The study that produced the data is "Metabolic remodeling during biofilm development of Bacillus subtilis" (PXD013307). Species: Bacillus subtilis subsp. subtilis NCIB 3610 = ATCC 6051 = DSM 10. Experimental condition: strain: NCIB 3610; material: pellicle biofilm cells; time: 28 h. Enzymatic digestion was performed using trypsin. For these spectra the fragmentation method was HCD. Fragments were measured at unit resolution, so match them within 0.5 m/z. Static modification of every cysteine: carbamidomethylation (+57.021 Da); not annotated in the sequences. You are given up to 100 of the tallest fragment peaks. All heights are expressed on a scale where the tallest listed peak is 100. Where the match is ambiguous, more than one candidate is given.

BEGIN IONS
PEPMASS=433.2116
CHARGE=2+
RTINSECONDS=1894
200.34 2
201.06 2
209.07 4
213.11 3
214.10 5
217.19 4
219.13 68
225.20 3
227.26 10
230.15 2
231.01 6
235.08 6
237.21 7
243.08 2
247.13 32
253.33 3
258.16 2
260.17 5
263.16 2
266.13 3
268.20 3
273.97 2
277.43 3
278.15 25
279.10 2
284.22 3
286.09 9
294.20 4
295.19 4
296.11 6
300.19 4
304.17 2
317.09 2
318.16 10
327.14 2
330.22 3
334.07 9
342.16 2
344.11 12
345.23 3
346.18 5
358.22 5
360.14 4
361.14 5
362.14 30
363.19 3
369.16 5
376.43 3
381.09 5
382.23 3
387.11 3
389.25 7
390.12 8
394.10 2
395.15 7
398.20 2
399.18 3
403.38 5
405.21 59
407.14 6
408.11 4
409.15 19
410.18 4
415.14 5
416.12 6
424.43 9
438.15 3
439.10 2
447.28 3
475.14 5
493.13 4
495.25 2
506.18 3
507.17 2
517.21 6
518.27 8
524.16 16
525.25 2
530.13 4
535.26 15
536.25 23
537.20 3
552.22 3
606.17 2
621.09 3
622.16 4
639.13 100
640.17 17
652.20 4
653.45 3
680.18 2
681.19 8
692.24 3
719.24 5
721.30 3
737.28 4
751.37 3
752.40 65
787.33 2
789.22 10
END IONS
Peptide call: LIDDMMK
Reliability: 99%
Alternatives: nothing close
Modified residues: none
Precursor mass error: +0.2 ppm
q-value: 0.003
Protein match: Bifunctional cytochrome P450/NADPH--P450 reductase 2 (cypB, O08336)
Protein positions: 588-594
Taxon: Bacillus subtilis
Precursor neutral mass: 864.409 Da
Order taken from the database: none
Labelled peaks: b2 = 227.26; y2 = 278.15; b3 = 342.16; y3 = 409.15; y3+i = 410.18; precursor-H2O^2 = 424.43; y4 = 524.16; y4+i = 525.25; y5 = 639.13; y5+i = 640.17; b6 = 719.24; y6 = 752.40